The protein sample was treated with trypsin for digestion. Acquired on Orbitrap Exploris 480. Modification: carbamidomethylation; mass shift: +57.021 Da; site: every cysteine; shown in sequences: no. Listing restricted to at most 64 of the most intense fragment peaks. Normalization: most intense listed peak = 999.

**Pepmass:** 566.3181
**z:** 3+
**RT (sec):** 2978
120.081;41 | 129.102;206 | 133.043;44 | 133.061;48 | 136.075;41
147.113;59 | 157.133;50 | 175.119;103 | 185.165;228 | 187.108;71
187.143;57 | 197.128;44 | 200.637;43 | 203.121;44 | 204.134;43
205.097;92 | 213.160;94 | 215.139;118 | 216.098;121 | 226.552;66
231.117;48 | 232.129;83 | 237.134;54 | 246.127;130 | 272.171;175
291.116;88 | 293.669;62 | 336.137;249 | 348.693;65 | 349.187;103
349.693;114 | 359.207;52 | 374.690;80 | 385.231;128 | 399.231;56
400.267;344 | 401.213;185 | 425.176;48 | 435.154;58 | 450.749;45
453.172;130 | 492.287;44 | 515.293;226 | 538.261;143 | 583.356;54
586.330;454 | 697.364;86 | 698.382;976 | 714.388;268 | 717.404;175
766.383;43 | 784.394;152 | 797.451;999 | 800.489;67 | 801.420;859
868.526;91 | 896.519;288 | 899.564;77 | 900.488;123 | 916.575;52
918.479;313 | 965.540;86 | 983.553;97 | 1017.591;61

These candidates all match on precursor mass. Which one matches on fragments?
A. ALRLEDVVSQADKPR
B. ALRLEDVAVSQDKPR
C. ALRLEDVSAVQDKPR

A, that is, ALRLEDVVSQADKPR. Match counts for b and y ions: 19 for A, 12 for B and 12 for C.

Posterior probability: 99%
Peak labels: {"157.13": "a2", "175.12": "y1", "187.11": "int. VS", "200.64": "y3(2+)", "216.10": "int. SQ", "272.17": "y2", "293.67": "y5(2+)", "348.69": "y6-H2O(2+)", "349.19": "y6-NH3(2+)", "349.69": "b6(2+)", "399.23": "b7(2+)", "400.27": "y3", "401.21": "y7(2+)", "450.75": "y8(2+)", "515.29": "y4", "583.36": "b5", "586.33": "y5", "697.36": "y6-NH3", "698.38": "b6", "714.39": "y6", "784.39": "y7-NH3", "797.45": "b7", "801.42": "y7", "868.53": "a8", "896.52": "b8", "900.49": "y8", "965.54": "b9-H2O", "983.55": "b9"}